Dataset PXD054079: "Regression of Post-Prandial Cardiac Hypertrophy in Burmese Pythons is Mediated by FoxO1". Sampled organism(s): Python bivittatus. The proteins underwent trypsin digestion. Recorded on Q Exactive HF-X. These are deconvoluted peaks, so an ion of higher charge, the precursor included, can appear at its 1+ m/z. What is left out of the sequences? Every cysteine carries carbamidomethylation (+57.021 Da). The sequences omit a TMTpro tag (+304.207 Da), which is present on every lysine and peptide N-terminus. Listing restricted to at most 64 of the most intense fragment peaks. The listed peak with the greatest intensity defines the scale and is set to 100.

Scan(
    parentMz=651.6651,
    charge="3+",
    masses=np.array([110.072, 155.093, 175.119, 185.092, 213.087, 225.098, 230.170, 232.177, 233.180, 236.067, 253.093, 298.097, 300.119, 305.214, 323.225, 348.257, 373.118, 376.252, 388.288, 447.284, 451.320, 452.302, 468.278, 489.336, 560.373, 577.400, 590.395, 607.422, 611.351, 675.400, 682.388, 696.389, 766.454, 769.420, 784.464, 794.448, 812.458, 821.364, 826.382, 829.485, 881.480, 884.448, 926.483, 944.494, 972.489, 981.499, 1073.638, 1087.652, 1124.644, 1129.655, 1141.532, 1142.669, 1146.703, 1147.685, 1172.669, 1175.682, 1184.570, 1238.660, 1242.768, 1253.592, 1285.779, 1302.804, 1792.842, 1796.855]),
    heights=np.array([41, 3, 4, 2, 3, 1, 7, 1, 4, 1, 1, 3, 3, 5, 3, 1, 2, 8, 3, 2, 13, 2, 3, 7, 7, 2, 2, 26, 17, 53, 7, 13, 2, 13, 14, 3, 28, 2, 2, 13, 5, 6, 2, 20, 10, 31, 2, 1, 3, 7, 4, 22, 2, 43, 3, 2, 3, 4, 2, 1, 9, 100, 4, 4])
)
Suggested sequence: AIADHCPDSACK (99%)
Matched intensity: 50% | Backbone bonds with an ion: 11 of 11 | From protein: Catenin alpha-1 (CTNNA1, A0A9F2QY62) | Protein positions: 761-772 | Organism: Python bivittatus | Observed mass: 1951.973 Da | Stretches of unproven order: none
Identified fragments:
110.072  imm. H
185.092  internal-PD-CO
213.087  internal-PD
225.098  internal-DH-CO
253.093  internal-DH
298.097  internal-HC
300.119  internal-PDS
305.214  whole tag
348.257  a1
373.118  internal-CPD
376.252  b1
451.320  y1
489.336  b2
560.373  b3
611.351  y2
675.400  b4
682.388  y3
769.420  y4
784.464  a5
794.448  b5-H2O
812.458  b5
884.448  y5
944.494  a6
972.489  b6
981.499  y6
1141.532  y7
1184.570  b8
1253.592  b9-H2O